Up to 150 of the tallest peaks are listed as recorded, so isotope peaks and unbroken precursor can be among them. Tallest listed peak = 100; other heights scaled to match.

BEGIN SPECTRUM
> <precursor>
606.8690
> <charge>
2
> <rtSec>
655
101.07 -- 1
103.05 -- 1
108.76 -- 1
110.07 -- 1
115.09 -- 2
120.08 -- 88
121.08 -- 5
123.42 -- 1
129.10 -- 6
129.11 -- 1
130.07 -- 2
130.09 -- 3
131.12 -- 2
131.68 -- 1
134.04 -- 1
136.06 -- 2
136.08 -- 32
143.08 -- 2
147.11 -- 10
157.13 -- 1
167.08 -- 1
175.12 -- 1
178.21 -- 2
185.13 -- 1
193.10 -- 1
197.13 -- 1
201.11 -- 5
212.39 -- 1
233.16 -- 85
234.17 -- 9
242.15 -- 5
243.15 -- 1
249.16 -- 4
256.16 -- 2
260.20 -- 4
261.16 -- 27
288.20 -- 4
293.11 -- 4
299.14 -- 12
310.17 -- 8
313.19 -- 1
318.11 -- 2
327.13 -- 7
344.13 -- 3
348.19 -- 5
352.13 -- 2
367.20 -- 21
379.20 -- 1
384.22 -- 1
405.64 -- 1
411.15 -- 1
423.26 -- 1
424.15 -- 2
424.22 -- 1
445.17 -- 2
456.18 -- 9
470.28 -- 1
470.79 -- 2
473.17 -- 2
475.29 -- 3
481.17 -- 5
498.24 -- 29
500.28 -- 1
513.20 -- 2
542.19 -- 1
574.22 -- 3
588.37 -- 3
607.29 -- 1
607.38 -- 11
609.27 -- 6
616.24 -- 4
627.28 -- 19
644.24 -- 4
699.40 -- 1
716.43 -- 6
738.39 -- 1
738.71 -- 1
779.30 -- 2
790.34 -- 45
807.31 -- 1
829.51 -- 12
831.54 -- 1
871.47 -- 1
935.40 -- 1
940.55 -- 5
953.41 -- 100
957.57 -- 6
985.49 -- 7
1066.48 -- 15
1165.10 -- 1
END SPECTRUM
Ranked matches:
* AALQLQLNTIK, 0.90
Modifications: none; Calculated mass: 1211.7238 Da; Backbone bonds with an ion: 8 of 10; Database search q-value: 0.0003; Precursor neutral mass: 1211.723 Da; Stretches of unproven order: N8-T9
Labelled peaks:
  147.11 y1 +K
  260.20 y2 +I
  475.29 y4 +NT
  588.37 y5 +L
  716.43 y6 +Q
  829.51 y7 +L
  957.57 y8 +Q
  143.08 b2 +AA
  256.16 b3 +L
  384.22 b4 +Q
  129.10 y1-H2O
  130.09 y1-NH3
  699.40 y6-NH3
  940.55 y8-NH3
  470.28 y8-H2O^2
  367.20 b4-NH3
  115.09 a2
  101.07 immonium Q
  470.79 y8-H2O^2 isotope

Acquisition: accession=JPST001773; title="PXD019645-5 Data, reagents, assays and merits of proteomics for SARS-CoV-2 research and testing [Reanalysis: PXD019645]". Protease used: trypsin. MS instrument: Orbitrap Fusion Lumos.